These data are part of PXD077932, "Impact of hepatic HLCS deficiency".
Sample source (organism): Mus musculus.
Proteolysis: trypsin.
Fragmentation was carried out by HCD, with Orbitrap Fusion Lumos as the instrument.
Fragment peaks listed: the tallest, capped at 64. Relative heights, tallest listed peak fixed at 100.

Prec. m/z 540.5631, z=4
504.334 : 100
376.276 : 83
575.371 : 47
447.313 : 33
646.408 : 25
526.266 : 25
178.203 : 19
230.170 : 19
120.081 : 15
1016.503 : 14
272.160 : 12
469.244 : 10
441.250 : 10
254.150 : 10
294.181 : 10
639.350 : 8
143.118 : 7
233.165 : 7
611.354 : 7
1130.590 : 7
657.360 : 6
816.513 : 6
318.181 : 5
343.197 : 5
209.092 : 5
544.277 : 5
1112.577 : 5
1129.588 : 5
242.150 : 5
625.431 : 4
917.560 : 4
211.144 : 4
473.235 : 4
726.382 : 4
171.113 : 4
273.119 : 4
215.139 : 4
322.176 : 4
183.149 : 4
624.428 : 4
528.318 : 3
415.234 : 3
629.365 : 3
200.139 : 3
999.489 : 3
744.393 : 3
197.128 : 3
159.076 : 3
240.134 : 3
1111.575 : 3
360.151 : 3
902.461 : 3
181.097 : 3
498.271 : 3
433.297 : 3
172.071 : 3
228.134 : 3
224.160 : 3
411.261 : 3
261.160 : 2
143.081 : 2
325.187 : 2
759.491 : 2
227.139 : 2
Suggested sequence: EPLFGISTGNIITGLAAGAK(tmt)
Match confidence: 0.99
Precursor error: +1.5 ppm | Bond coverage: 14 of 19 | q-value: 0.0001 | Source protein: Carbamoyl-phosphate synthase [ammonia], mitochondrial (Cps1, Q8C196) | Location: 288-307 | Species: Mus musculus | Neutral mass: 2158.223 Da | Order not shown by the fragments: E1-G5, T8-G9
Marked peaks: 120.081 = imm(F); 143.081 = int(AA); 143.118 = int(GI-CO); 159.076 = int(TG); 171.113 = int(GI); 172.071 = int(GN); 183.149 = int(PL-CO); 197.128 = int(IT-H2O); 200.139 = int(NI-CO); 209.092 = b2-H2O+; 211.144 = int(PL); 215.139 = int(IT); 224.160 = y2++; 228.134 = int(NI); 230.170 = cleaved tag; 233.165 = int(LF-CO); 242.150 = int(GLA); 254.150 = int(ITG-H2O); 261.160 = int(LF); 272.160 = int(ITG); 273.119 = int(TGN); 318.181 = int(LFG); 322.176 = b3-H2O+; 343.197 = int(TGLA); 360.151 = int(STGN); 376.276 = y1+; 415.234 = int(PLFG); 447.313 = y2+; 469.244 = b4-H2O+; 504.334 = y3+; 526.266 = b5-H2O+; 528.318 = int(PLFGI); 544.277 = b5+; 575.371 = y4+; 629.365 = a6+; 639.350 = b6-H2O+; 646.408 = y5+; 657.360 = b6+; 726.382 = b7-H2O+; 744.393 = b7+; 759.491 = y6+; 816.513 = y7+; 902.461 = b9+; 917.560 = y8+; 1016.503 = b10+; 1111.575 = b11-H2O+; 1129.588 = b11+; 1130.590 = b11+ isotope